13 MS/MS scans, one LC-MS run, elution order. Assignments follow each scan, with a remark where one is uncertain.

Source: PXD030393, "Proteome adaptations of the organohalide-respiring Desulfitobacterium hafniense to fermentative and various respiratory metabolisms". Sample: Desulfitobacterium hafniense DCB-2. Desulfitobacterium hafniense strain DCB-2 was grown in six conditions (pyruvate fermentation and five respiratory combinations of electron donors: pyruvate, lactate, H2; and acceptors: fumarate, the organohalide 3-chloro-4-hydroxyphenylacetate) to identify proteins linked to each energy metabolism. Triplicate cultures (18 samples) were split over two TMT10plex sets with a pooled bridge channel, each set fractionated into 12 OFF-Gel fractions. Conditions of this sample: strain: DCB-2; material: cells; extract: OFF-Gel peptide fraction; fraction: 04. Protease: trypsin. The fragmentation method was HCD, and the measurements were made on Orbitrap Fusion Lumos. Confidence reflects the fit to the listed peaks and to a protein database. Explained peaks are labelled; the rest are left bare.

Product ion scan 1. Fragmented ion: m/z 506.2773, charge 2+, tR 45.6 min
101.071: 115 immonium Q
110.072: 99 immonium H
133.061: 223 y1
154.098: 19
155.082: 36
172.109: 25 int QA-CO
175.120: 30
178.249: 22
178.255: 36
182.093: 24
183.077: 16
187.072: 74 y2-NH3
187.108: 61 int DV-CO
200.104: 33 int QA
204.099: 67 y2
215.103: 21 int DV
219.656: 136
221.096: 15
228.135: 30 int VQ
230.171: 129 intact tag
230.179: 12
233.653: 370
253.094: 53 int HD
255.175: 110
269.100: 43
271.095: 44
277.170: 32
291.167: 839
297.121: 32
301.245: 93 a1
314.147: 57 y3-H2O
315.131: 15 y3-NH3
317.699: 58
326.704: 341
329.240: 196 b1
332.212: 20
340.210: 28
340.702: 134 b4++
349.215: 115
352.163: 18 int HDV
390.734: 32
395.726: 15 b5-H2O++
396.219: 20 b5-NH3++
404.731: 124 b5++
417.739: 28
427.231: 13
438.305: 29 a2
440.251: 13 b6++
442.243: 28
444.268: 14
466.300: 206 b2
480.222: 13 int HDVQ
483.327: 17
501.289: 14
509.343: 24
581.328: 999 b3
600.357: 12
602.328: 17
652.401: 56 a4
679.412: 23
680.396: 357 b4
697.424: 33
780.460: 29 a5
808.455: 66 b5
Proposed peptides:
1) [+229.1629]-VHDVQAN	98%
PTMs: a TMT 6/10/11-plex tag on the N-terminus | Molecular formula: C40[13C]4H71N12[15N]O14 | Bond coverage: 6 of 6 | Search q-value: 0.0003 | Precursor neutral mass: 1010.540 Da | Peptide ends: one end was not made by the enzyme

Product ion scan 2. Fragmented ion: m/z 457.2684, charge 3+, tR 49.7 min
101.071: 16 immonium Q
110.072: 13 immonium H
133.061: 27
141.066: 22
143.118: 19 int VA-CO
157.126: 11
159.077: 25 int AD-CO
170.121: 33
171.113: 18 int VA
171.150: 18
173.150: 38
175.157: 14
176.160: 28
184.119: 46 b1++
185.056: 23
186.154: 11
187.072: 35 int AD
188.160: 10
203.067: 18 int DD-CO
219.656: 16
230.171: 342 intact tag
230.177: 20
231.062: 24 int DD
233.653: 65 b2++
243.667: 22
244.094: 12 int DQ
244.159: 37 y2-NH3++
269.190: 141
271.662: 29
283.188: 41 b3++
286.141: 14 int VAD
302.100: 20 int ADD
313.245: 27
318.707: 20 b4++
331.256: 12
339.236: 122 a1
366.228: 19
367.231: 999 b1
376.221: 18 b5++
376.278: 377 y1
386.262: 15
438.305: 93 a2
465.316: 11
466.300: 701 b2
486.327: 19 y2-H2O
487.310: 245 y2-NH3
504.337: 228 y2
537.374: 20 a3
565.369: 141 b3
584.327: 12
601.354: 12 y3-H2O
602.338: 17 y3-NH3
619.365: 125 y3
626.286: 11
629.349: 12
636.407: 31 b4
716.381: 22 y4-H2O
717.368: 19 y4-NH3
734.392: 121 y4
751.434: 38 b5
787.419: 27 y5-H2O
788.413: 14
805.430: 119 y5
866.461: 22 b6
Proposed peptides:
1) [+229.1629]-HVVADDQK[+229.1629]	99%
PTMs: a TMT 6/10/11-plex tag on the N-terminus and a TMT 6/10/11-plex tag on K8 | Molecular formula: C54[13C]8H102N14[15N]2O18 | Bond coverage: 7 of 7 | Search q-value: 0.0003 | Precursor neutral mass: 1368.783 Da | Peptide ends: one end was not made by the enzyme

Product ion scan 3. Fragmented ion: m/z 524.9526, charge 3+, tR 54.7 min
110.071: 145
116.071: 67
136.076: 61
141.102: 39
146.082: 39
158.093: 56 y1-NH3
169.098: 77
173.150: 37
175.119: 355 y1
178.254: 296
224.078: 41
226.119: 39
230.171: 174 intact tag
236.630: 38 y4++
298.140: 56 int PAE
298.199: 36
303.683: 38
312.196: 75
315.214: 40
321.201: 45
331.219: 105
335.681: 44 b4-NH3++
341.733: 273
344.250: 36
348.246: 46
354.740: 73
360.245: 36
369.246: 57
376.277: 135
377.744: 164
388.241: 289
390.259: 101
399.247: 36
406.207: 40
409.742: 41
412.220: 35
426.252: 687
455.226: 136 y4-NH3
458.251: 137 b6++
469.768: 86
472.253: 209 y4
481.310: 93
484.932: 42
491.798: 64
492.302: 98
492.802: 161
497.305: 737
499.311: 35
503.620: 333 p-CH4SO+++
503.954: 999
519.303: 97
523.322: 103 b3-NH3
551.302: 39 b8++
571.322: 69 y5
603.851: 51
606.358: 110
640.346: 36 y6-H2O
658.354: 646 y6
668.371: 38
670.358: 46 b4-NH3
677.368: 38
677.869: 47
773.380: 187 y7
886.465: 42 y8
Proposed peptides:
1) [+229.1629]-RPGM[+15.9949]IN[+0.9840]SVPAER	65%
2) [+229.1629]-RP[+15.9949]GMIN[+0.9840]SVPAER	30%
The fragments leave the site open.
Precursor neutral mass: 1571.836 Da

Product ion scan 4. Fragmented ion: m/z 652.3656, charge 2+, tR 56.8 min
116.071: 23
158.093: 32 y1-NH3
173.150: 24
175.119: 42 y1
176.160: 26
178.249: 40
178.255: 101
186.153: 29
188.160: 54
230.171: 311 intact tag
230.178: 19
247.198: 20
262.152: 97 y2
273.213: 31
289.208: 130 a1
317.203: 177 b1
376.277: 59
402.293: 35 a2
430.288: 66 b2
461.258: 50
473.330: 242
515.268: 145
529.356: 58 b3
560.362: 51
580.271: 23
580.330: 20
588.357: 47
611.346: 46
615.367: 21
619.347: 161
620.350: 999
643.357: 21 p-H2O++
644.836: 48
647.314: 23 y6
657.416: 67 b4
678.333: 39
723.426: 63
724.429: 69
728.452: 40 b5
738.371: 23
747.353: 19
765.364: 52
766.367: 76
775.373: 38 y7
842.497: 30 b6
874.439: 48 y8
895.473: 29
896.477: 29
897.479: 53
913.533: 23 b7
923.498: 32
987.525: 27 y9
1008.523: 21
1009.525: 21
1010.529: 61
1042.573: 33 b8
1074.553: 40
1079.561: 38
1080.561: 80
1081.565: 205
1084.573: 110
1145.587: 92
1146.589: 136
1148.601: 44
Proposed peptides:
1) [+229.1629]-SIVQANAESR	99%
PTMs: a TMT 6/10/11-plex tag on the N-terminus | Molecular formula: C51[13C]4H95N16[15N]O19 | Bond coverage: 9 of 9 | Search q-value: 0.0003 | Precursor neutral mass: 1302.717 Da | Peptide ends: one end was not made by the enzyme

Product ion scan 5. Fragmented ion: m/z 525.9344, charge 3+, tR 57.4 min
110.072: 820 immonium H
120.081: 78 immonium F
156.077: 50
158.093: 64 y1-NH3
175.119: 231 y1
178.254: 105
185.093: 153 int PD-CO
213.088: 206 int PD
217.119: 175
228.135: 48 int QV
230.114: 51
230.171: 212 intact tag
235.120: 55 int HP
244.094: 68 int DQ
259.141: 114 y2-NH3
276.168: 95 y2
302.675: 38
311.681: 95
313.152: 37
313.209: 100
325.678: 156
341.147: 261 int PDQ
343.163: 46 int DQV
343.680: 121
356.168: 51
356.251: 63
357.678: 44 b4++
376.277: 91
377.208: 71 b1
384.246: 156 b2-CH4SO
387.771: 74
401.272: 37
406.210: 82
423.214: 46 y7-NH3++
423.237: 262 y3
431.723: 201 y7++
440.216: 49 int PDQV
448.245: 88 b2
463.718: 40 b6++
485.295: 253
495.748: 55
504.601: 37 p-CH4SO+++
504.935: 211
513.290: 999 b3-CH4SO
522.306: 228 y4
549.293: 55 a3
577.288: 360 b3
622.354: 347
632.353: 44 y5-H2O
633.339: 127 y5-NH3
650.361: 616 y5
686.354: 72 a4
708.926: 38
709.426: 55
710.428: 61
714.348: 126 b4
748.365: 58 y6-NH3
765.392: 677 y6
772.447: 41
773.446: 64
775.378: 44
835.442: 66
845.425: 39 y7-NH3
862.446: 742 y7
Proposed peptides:
1) [+229.1629]-M[+15.9949]AEHPDQVFTR	99%
PTMs: a TMT 6/10/11-plex tag on the N-terminus and oxidation on M1 | Molecular formula: C65[13C]4H107N18[15N]O21S | Bond coverage: 10 of 10 | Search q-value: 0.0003 | Precursor neutral mass: 1574.781 Da | Peptide ends: one end was not made by the enzyme

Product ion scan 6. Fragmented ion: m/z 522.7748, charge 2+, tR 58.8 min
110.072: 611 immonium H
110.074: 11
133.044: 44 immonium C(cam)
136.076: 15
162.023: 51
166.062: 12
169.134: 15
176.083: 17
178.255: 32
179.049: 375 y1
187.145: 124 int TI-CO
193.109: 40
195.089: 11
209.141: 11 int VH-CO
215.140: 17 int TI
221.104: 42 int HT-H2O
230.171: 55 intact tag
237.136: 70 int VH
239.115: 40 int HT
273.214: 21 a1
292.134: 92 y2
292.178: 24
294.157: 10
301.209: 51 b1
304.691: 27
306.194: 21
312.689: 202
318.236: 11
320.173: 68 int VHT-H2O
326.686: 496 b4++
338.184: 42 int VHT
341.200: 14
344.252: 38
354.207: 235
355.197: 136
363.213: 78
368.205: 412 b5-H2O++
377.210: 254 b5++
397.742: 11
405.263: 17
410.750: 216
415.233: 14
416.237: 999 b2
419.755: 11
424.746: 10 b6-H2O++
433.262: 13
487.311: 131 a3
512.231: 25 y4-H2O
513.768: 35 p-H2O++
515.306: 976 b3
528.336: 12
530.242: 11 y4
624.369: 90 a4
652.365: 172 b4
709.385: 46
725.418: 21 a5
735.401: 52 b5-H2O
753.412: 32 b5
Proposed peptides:
1) [+229.1629]-ADVHTIC[+57.0215]	98%
PTMs: a TMT 6/10/11-plex tag on the N-terminus and carbamidomethylation on C7 | Molecular formula: C41[13C]4H74N11[15N]O14S | Bond coverage: 6 of 6 | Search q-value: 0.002 | Precursor neutral mass: 1043.535 Da | Peptide ends: one end was not made by the enzyme

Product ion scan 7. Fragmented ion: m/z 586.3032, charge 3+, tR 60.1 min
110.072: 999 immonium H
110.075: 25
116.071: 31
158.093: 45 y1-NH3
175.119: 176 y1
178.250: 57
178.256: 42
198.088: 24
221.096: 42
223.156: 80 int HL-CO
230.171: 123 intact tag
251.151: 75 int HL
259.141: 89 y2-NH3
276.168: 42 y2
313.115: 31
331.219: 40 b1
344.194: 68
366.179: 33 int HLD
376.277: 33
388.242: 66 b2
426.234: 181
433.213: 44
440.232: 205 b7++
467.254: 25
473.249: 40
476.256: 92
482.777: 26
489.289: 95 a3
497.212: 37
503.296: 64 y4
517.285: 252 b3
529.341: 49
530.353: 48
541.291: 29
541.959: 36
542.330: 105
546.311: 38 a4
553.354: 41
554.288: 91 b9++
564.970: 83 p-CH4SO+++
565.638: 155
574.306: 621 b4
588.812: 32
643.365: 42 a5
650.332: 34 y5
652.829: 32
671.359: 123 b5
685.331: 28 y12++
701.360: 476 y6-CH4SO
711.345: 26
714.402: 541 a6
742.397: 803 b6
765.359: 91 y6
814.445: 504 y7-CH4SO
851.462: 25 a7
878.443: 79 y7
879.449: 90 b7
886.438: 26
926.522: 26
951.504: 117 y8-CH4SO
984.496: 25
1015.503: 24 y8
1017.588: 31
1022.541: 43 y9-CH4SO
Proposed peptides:
1) [+229.1629]-TGEGPAHLDM[+15.9949]NITR	99%
PTMs: a TMT 6/10/11-plex tag on the N-terminus and oxidation on M10 | Molecular formula: C70[13C]4H122N21[15N]O25S | Bond coverage: 12 of 13 | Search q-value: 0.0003 | Precursor neutral mass: 1755.888 Da | Peptide ends: one end was not made by the enzyme

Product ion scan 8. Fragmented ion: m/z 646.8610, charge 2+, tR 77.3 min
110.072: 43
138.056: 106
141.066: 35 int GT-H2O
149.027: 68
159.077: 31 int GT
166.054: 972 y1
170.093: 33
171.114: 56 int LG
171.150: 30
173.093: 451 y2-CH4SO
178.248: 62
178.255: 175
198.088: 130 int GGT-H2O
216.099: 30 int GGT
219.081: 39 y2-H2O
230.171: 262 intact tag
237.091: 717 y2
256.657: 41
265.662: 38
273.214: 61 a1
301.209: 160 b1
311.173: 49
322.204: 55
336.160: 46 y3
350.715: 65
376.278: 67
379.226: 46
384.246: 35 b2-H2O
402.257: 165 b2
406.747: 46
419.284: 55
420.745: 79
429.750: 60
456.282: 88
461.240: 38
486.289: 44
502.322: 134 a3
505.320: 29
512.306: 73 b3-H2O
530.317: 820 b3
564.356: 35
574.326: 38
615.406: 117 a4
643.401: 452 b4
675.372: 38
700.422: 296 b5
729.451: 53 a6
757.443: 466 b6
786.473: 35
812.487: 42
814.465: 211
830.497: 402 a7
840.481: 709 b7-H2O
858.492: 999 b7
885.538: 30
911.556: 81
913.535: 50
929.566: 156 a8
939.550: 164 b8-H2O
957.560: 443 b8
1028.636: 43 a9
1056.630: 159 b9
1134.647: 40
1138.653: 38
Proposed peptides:
1) [+229.1629]-ATQLGGTVVAM[+15.9949]	99%
PTMs: a TMT 6/10/11-plex tag on the N-terminus and oxidation on M11 | Molecular formula: C52[13C]4H98N13[15N]O18S | Bond coverage: 10 of 10 | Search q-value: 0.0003 | Precursor neutral mass: 1291.707 Da | Peptide ends: one end was not made by the enzyme

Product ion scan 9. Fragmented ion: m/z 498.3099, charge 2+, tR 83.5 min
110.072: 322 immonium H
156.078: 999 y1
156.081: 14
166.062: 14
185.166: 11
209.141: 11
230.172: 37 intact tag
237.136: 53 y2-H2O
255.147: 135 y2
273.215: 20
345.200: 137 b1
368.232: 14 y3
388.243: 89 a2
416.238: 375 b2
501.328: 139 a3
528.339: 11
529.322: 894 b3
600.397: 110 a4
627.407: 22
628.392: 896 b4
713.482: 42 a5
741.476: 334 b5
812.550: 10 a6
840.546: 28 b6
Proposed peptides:
1) [+229.1629]-DALVLVH	99%
PTMs: a TMT 6/10/11-plex tag on the N-terminus | Molecular formula: C43[13C]4H79N10[15N]O12 | Bond coverage: 6 of 6 | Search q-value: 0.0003 | Precursor neutral mass: 994.605 Da | Peptide ends: one end was not made by the enzyme

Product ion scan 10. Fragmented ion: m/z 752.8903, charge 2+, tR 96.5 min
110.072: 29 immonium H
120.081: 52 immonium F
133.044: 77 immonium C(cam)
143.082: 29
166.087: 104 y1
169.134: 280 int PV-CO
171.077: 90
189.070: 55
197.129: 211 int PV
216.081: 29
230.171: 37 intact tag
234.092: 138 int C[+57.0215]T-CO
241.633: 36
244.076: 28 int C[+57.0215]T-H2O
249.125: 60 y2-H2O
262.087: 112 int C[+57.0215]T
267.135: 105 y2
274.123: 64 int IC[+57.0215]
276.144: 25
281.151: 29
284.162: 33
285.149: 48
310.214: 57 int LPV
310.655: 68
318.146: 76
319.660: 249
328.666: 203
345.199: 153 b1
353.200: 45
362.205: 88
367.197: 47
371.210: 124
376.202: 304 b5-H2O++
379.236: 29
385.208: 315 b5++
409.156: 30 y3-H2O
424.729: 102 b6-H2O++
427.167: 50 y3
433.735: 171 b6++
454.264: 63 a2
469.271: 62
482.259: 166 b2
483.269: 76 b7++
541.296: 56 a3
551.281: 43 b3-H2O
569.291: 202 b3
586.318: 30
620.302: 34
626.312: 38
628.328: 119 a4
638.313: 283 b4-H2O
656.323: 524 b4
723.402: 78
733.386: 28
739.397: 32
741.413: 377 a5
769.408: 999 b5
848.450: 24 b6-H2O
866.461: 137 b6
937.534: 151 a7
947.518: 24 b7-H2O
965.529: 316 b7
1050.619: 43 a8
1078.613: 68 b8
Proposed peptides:
1) [+229.1629]-DHSSLPVIC[+57.0215]TF	99%
PTMs: a TMT 6/10/11-plex tag on the N-terminus and carbamidomethylation on C9 | Molecular formula: C64[13C]4H106N15[15N]O20S | Bond coverage: 10 of 10 | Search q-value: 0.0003 | Precursor neutral mass: 1503.766 Da | Peptide ends: one end was not made by the enzyme

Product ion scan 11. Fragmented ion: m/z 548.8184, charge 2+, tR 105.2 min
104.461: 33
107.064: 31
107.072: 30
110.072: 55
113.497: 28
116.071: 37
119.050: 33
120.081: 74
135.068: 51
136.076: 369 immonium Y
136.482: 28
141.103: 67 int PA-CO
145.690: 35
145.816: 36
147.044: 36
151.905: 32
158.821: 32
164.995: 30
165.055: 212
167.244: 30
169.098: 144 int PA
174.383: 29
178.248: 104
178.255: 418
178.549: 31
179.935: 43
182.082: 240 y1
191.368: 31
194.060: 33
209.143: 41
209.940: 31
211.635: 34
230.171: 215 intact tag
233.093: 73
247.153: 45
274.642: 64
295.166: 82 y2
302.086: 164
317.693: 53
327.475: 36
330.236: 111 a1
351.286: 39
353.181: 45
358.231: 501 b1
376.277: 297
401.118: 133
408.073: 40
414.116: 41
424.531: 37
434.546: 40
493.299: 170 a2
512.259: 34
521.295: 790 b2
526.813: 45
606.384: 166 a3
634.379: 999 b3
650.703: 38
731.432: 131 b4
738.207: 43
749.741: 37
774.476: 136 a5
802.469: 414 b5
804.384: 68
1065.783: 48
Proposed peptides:
1) [+229.1629]-QYLPALY	98%
PTMs: a TMT 6/10/11-plex tag on the N-terminus | Molecular formula: C51[13C]4H82N9[15N]O13 | Bond coverage: 6 of 6 | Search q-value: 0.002 | Precursor neutral mass: 1095.622 Da | Peptide ends: one end was not made by the enzyme

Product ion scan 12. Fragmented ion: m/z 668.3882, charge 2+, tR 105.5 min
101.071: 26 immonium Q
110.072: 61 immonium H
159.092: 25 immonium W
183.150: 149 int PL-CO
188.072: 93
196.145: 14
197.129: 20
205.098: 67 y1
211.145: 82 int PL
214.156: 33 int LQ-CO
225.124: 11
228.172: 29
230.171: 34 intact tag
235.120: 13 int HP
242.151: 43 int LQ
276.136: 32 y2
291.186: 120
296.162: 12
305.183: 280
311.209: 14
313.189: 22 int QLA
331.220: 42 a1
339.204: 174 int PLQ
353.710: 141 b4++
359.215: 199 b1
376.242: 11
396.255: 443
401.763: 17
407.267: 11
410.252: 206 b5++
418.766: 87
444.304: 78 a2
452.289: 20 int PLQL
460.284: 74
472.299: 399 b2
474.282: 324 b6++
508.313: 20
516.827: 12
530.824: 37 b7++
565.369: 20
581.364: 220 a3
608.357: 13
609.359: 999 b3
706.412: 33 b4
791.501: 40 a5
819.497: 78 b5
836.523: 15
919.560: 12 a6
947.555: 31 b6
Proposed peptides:
1) [+229.1629]-ELHPLQLAW	99%
PTMs: a TMT 6/10/11-plex tag on the N-terminus | Molecular formula: C61[13C]4H99N14[15N]O15 | Bond coverage: 8 of 8 | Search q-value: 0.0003 | Precursor neutral mass: 1334.762 Da | Peptide ends: one end was not made by the enzyme

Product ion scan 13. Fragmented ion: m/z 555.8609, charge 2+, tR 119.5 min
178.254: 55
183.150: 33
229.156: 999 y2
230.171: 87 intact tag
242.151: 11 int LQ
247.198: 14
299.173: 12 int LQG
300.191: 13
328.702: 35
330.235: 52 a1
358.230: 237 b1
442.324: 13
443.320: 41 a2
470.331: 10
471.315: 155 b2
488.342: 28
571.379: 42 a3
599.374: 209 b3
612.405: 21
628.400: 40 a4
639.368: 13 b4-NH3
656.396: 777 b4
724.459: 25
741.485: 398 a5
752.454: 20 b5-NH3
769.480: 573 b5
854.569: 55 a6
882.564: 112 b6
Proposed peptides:
1) [+229.1629]-QLQGLIPL	99%
PTMs: a TMT 6/10/11-plex tag on the N-terminus | Molecular formula: C49[13C]4H92N11[15N]O13 | Bond coverage: 6 of 7 | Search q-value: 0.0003 | Precursor neutral mass: 1109.707 Da | Peptide ends: one end was not made by the enzyme